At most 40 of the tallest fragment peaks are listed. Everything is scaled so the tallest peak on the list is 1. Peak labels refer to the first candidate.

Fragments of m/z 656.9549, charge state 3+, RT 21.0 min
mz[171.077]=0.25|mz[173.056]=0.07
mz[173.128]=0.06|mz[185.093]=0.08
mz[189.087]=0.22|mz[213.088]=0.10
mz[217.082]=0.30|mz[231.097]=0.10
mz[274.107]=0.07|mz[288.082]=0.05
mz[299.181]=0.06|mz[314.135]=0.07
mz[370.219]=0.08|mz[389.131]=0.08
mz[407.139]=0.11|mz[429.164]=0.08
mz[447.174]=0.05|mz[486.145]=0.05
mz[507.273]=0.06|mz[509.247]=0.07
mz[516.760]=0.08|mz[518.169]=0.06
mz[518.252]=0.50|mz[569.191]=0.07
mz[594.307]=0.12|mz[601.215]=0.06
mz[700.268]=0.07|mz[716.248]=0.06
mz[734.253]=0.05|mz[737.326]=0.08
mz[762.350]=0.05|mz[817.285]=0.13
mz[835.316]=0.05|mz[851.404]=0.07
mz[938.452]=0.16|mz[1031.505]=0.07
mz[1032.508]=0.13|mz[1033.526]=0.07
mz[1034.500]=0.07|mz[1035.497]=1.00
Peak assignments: 299.181 -> y3; 370.219 -> y4; 507.273 -> y5; 594.307 -> y6; 851.404 -> y8; 938.452 -> y9; 1035.497 -> y10; 518.252 -> y10²⁺; 217.082 -> b2; 274.107 -> b3; 389.131 -> b4; 734.253 -> b7; 509.247 -> y10-H2O²⁺; 486.145 -> b5-H2O; 716.248 -> b7-H2O; 817.285 -> b8-H2O; 189.087 -> a2; 173.056 -> int. DG; 185.093 -> int. PS; 213.088 -> int. TE-H2O; 231.097 -> int. TE; 288.082 -> int. DGD; 314.135 -> int. PSE; 447.174 -> int. DTET
Candidate: TDGDDTETVPSEQSHASGK(+8) - 0.99
PTMs: a heavy SILAC label on K19
Formula: C71[13C]6H121N21[15N]2O37
Monoisotopic mass: 1967.8436 Da
Share of listed intensity explained: 73%
Bonds covered: 11 of 18
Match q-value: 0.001
Protein: Ribosome quality control complex subunit TCF25 (TCF25, Q9BQ70)
Protein's organism: Homo sapiens
Observed mass: 1967.843 Da
Stretches of unproven order: T1-D2, D5-E7, T8-V9, E12-Q13, S17-K19

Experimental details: Source species: Homo sapiens. Digestion: trypsin. These are HCD spectra acquired on Q Exactive Plus.